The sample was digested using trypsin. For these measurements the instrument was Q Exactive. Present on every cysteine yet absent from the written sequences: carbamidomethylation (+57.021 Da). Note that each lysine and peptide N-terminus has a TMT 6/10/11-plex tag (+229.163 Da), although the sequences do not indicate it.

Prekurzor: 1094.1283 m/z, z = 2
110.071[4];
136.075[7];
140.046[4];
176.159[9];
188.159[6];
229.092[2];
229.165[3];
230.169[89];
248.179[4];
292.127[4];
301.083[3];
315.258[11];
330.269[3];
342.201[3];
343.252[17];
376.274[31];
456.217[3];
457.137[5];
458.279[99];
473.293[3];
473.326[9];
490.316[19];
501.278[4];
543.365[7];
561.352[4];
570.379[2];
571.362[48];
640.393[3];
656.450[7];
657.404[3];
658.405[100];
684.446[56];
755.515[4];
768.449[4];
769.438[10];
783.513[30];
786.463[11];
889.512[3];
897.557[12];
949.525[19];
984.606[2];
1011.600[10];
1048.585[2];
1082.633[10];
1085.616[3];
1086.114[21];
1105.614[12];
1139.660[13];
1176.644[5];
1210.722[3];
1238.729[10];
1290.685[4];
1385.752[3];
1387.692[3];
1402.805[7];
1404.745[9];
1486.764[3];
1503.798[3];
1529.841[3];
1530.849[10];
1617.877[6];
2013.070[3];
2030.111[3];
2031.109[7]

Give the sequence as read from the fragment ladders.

For precursor m/z 1094.1283 and charge 2+: neutral mass 2186.242 Da.

y ions, from the C-terminus, starting at water plus a proton (19.018):
y1 376.274: +357.256 = K(+229.16)
y2 490.316: +114.042 = N
y3 561.352: +71.036 = A
y4 658.405: +97.053 = P
y5 786.463: +128.058 = Q
y6 949.525: +163.062 = Y
y7 1048.585: +99.060 = V
y8 1105.614: +57.029 = G
y9 1176.644: +71.030 = A
y10 1290.685: +114.041 = N
y11 1404.745: +114.060 = N
y12 1503.798: +99.053 = V
Difference between MH+ and the last y ion: 683.45 = a stretch of undetermined residues

b series, N-terminal residue first, counted from a proton (1.007):
b1 343.252: +342.245 = L/I with the terminal +229.16
b2 458.279: +115.027 = D
b3 571.362: +113.083 = L/I
b4 684.446: +113.084 = L/I
b5 783.513: +99.067 = V
b6 897.557: +114.044 = N
b7 1011.600: +114.043 = N
b8 1082.633: +71.033 = A
b9 1139.660: +57.027 = G
b10 1238.729: +99.069 = V
b12 1529.841: +291.112 = maybe Q + Y; order not shown

So the match is LDILVNNAGVYQPANK, and its mass works out to 2186.246 Da. These steps cannot tell L from I.

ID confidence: confident, 99%
Labelled peaks:
  136.075 immonium Y
  229.092 int(NN)
  230.169 cleaved tag
  292.127 int(YQ)
  315.258 a1+
  342.201 int(DIL)
  343.252 b1+
  376.274 y1+
  458.279 b2+
  473.293 y2-NH3+
  490.316 y2+
  543.365 a3+
  561.352 y3+
  571.362 b3+
  640.393 y4-H2O+
  656.450 a4+
  658.405 y4+
  684.446 b4+
  755.515 a5+
  769.438 y5-NH3+
  783.513 b5+
  786.463 y5+
  897.557 b6+
  949.525 y6+
  1011.600 b7+
  1048.585 y7+
  1082.633 b8+
  1085.616 p-NH3++
  1105.614 y8+
  1139.660 b9+
  1176.644 y9+
  1210.722 a10+
  1238.729 b10+
  1290.685 y10+
  1404.745 y11+
  1486.764 y12-NH3+
  1503.798 y12+
  1529.841 b12+